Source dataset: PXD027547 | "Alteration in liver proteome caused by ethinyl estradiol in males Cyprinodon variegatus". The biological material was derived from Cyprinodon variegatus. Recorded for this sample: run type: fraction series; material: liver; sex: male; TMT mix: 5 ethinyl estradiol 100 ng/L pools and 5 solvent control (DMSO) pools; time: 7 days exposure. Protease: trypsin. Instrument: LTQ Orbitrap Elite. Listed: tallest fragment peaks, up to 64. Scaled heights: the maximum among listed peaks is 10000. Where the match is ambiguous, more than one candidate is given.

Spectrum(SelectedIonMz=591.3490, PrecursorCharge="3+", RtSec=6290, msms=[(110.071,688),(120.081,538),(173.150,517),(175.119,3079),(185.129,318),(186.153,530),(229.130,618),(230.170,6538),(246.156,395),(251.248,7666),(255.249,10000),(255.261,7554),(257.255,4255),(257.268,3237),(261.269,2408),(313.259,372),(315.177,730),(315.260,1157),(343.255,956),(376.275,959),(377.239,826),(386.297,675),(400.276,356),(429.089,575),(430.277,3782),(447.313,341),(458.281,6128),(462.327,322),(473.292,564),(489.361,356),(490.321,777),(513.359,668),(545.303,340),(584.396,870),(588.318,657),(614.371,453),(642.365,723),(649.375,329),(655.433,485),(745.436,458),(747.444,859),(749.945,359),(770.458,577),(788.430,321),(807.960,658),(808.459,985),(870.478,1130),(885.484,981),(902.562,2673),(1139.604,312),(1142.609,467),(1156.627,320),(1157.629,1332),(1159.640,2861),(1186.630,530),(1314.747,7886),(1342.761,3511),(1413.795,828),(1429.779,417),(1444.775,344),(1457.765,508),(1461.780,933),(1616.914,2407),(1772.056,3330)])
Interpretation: [TMT6plex]-LDPSLDK[TMT6plex]DALAR
Estimated probability: 0.99
PTMs: a TMT 6/10/11-plex tag on the N-terminus and a TMT 6/10/11-plex tag on K7
Calculated monoisotopic mass: 1771.0245 Da
Precursor error: +0.4 ppm
Cleavages seen: 9 of 11
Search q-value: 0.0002
Organism: Cyprinodon variegatus
Observed mass: 1771.025 Da
Order not shown by the fragments: P3-S4, L5-D6
What each peak is: y1 at 175.12; y2 at 246.16; y4 at 430.28; y5 at 545.30; y6 at 902.56; y10 at 1314.75; y11 at 1429.78; b1 at 343.26; b2 at 458.28; b4 at 642.37; b6 at 870.48; b7²⁺ at 614.37; b8 at 1342.76; b9 at 1413.80; y2-NH3 at 229.13; y10-NH3²⁺ at 649.38; a1 at 315.26; internal DK[TMT6plex]D at 588.32; internal PSLDK[TMT6plex] at 770.46; internal PSLDK[TMT6plex]D at 885.48; tag ion at 230.17